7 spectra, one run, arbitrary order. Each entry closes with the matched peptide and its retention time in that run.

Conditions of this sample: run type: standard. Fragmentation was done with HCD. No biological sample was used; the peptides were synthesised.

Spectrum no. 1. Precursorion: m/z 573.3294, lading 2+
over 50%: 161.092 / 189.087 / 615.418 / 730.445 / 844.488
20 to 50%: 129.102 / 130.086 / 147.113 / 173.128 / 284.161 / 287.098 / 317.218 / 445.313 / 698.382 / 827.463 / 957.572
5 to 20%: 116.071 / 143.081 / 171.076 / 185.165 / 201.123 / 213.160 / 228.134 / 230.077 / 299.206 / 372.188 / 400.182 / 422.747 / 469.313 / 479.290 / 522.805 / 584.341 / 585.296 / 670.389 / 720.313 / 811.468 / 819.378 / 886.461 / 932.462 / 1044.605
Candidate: TSLNDGLKGIK, near certain, 99%
Peaks accounted for:
y1-H2O: 129.102
y1-NH3: 130.086
y1: 147.113
a2: 161.092
b2-H2O: 171.076
internal SL-CO: 173.128
b2: 189.087
internal SL: 201.123
internal LN: 228.134
internal ND: 230.077
b3-H2O: 284.161
internal NDG: 287.098
y3-H2O: 299.206
y3: 317.218
internal LNDG: 400.182
y8++: 422.747
y4: 445.313
y9++: 479.290
y10++: 522.805
y6: 615.418
y7: 730.445
y8-NH3: 827.463
y8: 844.488
b9: 886.461
y9: 957.572
y10: 1044.605
Elution time: 27.3 minutes

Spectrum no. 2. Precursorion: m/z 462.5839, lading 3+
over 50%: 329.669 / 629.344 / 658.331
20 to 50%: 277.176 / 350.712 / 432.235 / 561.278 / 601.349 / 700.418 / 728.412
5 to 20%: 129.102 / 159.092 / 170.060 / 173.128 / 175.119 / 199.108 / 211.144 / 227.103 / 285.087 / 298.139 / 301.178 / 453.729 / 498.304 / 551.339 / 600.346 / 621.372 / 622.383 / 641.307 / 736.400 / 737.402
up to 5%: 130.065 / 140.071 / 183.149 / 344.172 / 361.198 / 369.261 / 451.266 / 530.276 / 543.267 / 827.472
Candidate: VLREMVPEAWR, near certain, 99%
Peaks accounted for:
immonium W: 159.092
y1: 175.119
internal PE-CO: 199.108
internal PE: 227.103
internal PEA: 298.139
y5++: 329.669
y2-NH3: 344.172
y2: 361.198
b3: 369.261
y3: 432.235
b4: 498.304
internal LREM: 530.276
y4-H2O: 543.267
y4: 561.278
a5: 601.349
b5: 629.344
y5-NH3: 641.307
y5: 658.331
a6: 700.418
b6: 728.412
Elution time: 36.1 minutes

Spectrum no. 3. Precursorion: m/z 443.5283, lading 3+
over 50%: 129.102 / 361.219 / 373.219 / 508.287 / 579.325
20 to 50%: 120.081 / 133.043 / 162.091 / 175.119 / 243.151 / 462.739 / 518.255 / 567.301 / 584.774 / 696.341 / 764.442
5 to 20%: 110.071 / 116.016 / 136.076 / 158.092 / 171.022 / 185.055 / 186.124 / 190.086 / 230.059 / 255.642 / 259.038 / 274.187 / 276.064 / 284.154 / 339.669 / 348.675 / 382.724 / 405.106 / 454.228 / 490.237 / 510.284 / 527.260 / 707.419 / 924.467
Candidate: C[+57.0215]DEC[+57.0215]GKAFSVR, near certain, 99%
Peaks accounted for:
immonium F: 120.081
a1: 133.043
y1-NH3: 158.092
y1: 175.119
internal GK: 186.124
y2: 274.187
b2: 276.064
y3: 361.219
y7++: 382.724
b3: 405.106
y8-NH3++: 454.228
y8++: 462.739
y4: 508.287
y9-H2O++: 518.255
y9++: 527.260
y5: 579.325
y10++: 584.774
y6: 707.419
y7: 764.442
y8: 924.467
Elution time: 20.8 minutes

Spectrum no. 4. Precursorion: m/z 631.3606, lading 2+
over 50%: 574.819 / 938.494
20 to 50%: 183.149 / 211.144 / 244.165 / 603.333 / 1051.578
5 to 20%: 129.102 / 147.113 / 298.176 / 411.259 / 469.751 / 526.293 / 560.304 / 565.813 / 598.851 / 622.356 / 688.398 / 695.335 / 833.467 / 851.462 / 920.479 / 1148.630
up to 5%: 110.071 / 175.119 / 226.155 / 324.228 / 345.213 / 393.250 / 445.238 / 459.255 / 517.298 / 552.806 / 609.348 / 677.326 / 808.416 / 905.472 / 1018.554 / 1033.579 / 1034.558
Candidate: LPISYKTNTPK, near certain, 99%
Peaks accounted for:
y1-H2O: 129.102
y1: 147.113
a2: 183.149
b2: 211.144
y2-H2O: 226.155
y2: 244.165
internal PIS: 298.176
b3: 324.228
y3: 345.213
b4-H2O: 393.250
b4: 411.259
internal KTNT: 445.238
y4: 459.255
y8++: 469.751
y9++: 526.293
y5: 560.304
y10-H2O++: 565.813
y10++: 574.819
precursor-H2O++: 622.356
y6: 688.398
y7: 851.462
y8-H2O: 920.479
y8: 938.494
b9: 1018.554
y9-NH3: 1034.558
y9: 1051.578
y10: 1148.630
Elution time: 23.7 minutes

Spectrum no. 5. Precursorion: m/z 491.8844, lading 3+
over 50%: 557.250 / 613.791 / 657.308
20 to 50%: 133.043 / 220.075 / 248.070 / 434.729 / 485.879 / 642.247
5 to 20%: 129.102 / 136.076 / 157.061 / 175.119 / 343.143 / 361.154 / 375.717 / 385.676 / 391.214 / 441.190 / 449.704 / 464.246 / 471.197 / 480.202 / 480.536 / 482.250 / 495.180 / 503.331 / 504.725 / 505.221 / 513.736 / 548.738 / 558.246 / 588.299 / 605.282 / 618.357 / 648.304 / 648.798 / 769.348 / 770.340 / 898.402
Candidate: C[+57.0215]SLSQQKFC[+57.0215]C[+57.0215]R, near certain, 99%
Peaks accounted for:
a1: 133.043
y1: 175.119
a2: 220.075
b2: 248.070
b3-H2O: 343.143
b3: 361.154
y5++: 385.676
y6-NH3++: 441.190
y6++: 449.704
precursor-H2O+++: 485.879
y3: 495.180
y7-NH3++: 505.221
y7++: 513.736
y8-NH3++: 548.738
y8++: 557.250
y9-NH3++: 605.282
y9++: 613.791
y4: 642.247
y10-H2O++: 648.304
y10-NH3++: 648.798
y10++: 657.308
y5: 770.340
y6: 898.402
Elution time: 19.8 minutes

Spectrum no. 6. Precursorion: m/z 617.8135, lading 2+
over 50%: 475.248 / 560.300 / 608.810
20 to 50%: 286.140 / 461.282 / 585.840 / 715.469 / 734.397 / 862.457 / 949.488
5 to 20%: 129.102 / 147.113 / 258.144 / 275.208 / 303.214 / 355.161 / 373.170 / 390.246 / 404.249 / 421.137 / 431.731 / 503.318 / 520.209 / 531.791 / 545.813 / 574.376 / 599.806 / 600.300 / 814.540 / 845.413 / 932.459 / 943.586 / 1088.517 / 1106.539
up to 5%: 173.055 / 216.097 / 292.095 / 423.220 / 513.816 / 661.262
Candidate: DGLSQC[+57.0215]LASRK, near certain, 99%
Peaks accounted for:
y1-H2O: 129.102
y1: 147.113
b2: 173.055
internal SQ: 216.097
a3: 258.144
b3: 286.140
y2: 303.214
b4-H2O: 355.161
b4: 373.170
y3: 390.246
y7-NH3++: 423.220
y7++: 431.731
y4: 461.282
y8++: 475.248
y9++: 531.791
y10++: 560.300
precursor-H2O++: 608.810
b6: 661.262
y6: 734.397
y7: 862.457
y8-NH3: 932.459
y8: 949.488
b10: 1088.517
Elution time: 22.4 minutes

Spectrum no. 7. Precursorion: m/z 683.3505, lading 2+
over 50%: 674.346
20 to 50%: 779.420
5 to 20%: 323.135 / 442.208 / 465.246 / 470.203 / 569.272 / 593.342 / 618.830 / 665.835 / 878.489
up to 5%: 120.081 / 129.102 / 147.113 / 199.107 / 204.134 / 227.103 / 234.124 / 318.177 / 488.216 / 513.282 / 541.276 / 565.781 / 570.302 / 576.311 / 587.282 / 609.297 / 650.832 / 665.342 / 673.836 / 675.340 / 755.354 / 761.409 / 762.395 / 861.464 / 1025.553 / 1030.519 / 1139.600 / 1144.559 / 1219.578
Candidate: EPNFVWKFNGK, near certain, 99%
Peaks accounted for:
immonium F: 120.081
y1-H2O: 129.102
y1: 147.113
a2: 199.107
y2: 204.134
b2: 227.103
y3: 318.177
b3-H2O: 323.135
y4: 465.246
b4-H2O: 470.203
b4: 488.216
y8++: 513.282
b5-H2O: 569.272
y9++: 570.302
y5-NH3: 576.311
b5: 587.282
y5: 593.342
y10++: 618.830
precursor-H2O++: 674.346
b6-H2O: 755.354
y6-NH3: 762.395
y6: 779.420
y7-NH3: 861.464
y7: 878.489
y8: 1025.553
b8-H2O: 1030.519
y9: 1139.600
b9-H2O: 1144.559
b10: 1219.578
Elution time: 38.1 minutes